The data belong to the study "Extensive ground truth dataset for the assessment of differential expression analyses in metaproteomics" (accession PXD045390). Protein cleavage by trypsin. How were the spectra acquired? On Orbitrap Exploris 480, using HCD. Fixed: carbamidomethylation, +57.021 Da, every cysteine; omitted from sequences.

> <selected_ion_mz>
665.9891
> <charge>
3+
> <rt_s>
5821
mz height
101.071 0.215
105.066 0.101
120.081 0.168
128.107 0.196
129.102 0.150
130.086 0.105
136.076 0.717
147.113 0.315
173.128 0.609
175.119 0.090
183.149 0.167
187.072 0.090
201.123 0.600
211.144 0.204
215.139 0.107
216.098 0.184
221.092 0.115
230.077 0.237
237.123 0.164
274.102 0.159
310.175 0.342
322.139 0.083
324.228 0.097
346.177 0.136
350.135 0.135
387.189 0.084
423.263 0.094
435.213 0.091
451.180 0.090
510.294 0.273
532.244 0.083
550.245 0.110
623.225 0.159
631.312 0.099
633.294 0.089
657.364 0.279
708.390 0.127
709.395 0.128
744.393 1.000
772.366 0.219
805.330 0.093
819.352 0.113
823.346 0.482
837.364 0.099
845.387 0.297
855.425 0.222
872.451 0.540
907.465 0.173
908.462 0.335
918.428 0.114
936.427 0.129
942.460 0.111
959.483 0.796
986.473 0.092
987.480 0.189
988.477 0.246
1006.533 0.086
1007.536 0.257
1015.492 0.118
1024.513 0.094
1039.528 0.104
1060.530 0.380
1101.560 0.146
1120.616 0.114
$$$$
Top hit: VTYGETGDLTSQSFSLYK (confidence 0.99)
Monoisotopic mass: 1994.9473 Da | Mass error: -0.9 ppm | Share of listed intensity explained: 66% | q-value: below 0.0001 | Measured neutral mass: 1994.945 Da
Assigned peaks:
imm. Q: 101.071
imm. F: 120.081
y1-H2O: 129.102
y1-NH3: 130.086
imm. Y: 136.076
y1: 147.113
a2: 173.128
int. GE: 187.072
b2: 201.123
int. LT: 215.139
int. SQ: 216.098
int. YG: 221.092
int. TGD: 274.102
y2: 310.175
int. TYG: 322.139
b3-H2O: 346.177
int. YGE: 350.135
int. TGDL: 387.189
y3: 423.263
int. TYGE: 451.180
y4: 510.294
b5-H2O: 532.244
b5: 550.245
y5: 657.364
y6: 744.393
b8-H2O: 805.330
b8: 823.346
y7-NH3: 855.425
y7: 872.451
b9-H2O: 918.428
b9: 936.427
y8-NH3: 942.460
y8: 959.483
y9: 1060.530
Probable co-eluting peptide: LPIVYIVENNR (2+), giving y1 175.119, b2 211.144, b3 324.228, y5 631.312, y7 907.465, y8 1006.533